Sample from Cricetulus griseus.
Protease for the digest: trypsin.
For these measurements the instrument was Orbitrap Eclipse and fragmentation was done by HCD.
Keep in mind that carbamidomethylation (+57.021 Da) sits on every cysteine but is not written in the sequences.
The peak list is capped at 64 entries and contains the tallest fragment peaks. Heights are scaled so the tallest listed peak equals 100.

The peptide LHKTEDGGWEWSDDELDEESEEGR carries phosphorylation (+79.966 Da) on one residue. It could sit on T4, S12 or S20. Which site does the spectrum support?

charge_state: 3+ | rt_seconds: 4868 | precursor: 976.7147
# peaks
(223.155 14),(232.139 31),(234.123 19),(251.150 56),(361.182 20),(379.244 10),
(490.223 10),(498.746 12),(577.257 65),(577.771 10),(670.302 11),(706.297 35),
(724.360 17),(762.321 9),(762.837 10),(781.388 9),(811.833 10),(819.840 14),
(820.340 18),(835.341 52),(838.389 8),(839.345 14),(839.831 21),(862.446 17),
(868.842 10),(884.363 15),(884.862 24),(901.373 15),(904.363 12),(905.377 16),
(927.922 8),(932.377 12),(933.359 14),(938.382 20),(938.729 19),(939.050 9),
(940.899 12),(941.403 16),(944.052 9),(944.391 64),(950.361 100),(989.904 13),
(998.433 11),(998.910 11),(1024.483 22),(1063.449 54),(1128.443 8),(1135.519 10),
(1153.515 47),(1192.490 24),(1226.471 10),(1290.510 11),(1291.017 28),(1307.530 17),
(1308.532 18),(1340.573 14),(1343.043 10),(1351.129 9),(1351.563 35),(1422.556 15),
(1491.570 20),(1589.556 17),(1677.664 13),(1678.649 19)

The location is S12: LHKTEDGGWEWS(ph)DDELDEESEEGR. The observation of b6 at 724.360, b9 at 1024.483 and b10 at 1153.515 is consistent with S12 and inconsistent with T4. S12 accounts for y6 at 706.297, y7 at 835.341 and y8 at 950.361, which S20 cannot do.

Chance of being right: 98%
Marked peaks: 223.16: a2 | 232.14: y2 | 251.15: b2 | 361.18: y3 | 379.24: b3 | 490.22: y4 | 577.26: y5 | 670.30: b11^2 | 706.30: y6 | 724.36: b6 | 762.32: b13-98^2 | 781.39: b7 | 819.84: b14-98^2 | 820.34: b14-98^2+i | 835.34: y7 | 838.39: b8 | 868.84: b14^2 | 884.36: b15-98^2 | 884.86: b15-98^2+i | 933.36: b15^2 | 940.90: b16-98^2 | 941.40: b16-98^2+i | 944.05: p-98^3 | 950.36: y8 | 989.90: b16^2 | 998.43: b17-98^2 | 1024.48: b9 | 1063.45: y9 | 1135.52: b10-18 | 1153.52: b10 | 1192.49: y10 | 1226.47: y21-98^2 | 1290.51: y11-17 | 1307.53: y11 | 1308.53: y11+i | 1422.56: y12 | 1491.57: y13-98 | 1589.56: y13 | 1677.66: y14-98